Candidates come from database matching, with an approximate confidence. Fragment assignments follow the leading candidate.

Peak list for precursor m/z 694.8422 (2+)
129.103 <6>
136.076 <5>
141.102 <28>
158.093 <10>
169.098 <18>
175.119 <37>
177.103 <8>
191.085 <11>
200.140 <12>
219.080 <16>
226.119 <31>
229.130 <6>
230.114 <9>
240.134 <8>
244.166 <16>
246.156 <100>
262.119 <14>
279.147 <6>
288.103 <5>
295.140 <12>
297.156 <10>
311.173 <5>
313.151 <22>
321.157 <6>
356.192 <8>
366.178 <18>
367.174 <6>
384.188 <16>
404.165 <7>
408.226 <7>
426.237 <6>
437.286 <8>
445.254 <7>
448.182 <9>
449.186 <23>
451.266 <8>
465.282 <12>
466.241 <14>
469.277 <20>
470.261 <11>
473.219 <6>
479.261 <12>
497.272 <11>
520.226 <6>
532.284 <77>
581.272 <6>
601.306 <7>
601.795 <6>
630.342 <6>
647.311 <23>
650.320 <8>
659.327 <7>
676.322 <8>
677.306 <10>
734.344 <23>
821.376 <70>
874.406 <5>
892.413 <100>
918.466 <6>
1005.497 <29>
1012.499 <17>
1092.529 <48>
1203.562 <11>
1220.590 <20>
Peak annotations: 175.119: y1 +R | 246.156: y2 +A | 445.254: y4 +AQ | 532.284: y5 +S | 647.311: y6 +N[Deamidated] | 734.344: y7 +S | 821.376: y8 +S | 892.413: y9 +A | 1005.497: y10 +L | 1092.529: y11 +S | 1220.590: y12 +Q | 659.327: y13++ +P | 169.098: b2 +AP | 297.156: b3 +Q | 384.188: b4 +S | 497.272: b5 +L | 158.093: y1-NH3 | 229.130: y2-NH3 | 874.406: y9-H2O | 1203.562: y12-NH3 | 601.795: y12-H2O++ | 650.320: y13-H2O++ | 279.147: b3-H2O | 366.178: b4-H2O | 479.261: b5-H2O | 141.102: a2 | 356.192: a4 | 469.277: a5 | 226.119: int PQ | 295.140: int PQS-H2O | 313.151: int PQS | 426.237: int PQSL
Candidates:
- APQSLASSN[Deamidated]SAQAR (0.99)
Modifications: deamidation on N9
Formula: C55H93N19O23
Calculated monoisotopic mass: 1387.6692 Da
Mass error: +0.5 ppm
Share of listed intensity explained: 73%
Bonds covered: 12 of 13
Source protein: Neuronal migration protein doublecortin (DCX, O43602)
Position in protein: 158-171
Organism: Homo sapiens
Order taken from the database: A11-Q12

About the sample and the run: The material is from Homo sapiens. Cleaved with trypsin. Fragmentation was done with HCD.